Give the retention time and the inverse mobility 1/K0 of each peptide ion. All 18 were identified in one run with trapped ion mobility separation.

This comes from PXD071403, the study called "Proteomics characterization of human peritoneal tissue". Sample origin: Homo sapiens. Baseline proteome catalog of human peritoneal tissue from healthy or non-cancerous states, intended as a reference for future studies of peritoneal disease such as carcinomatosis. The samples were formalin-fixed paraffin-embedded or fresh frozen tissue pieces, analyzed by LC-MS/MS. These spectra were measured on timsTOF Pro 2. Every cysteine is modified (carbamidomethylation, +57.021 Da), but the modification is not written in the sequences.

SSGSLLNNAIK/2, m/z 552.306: 54.0 min, 1/K0 0.890
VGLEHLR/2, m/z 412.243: 34.6 min, 1/K0 0.775
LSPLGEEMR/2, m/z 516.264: 54.1 min, 1/K0 0.858
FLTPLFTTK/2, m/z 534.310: 82.2 min, 1/K0 0.880
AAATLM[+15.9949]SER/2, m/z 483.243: 26.4 min, 1/K0 0.844
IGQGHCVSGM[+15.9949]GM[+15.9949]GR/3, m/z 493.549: 23.1 min, 1/K0 0.784
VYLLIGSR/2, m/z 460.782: 71.1 min, 1/K0 0.823
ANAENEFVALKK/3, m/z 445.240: 48.1 min, 1/K0 0.724
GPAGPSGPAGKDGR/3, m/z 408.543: 21.5 min, 1/K0 0.733
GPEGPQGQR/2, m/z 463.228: 18.3 min, 1/K0 0.805
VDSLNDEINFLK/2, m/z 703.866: 84.7 min, 1/K0 0.973
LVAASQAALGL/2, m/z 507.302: 80.0 min, 1/K0 0.807
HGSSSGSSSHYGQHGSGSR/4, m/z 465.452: 4.9 min, 1/K0 0.768
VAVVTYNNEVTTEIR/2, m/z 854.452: 66.9 min, 1/K0 1.088
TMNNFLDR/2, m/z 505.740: 57.6 min, 1/K0 0.825
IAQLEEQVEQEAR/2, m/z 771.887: 62.6 min, 1/K0 1.011
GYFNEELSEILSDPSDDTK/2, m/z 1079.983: 86.9 min, 1/K0 1.207
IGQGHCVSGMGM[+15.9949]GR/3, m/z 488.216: 29.1 min, 1/K0 0.767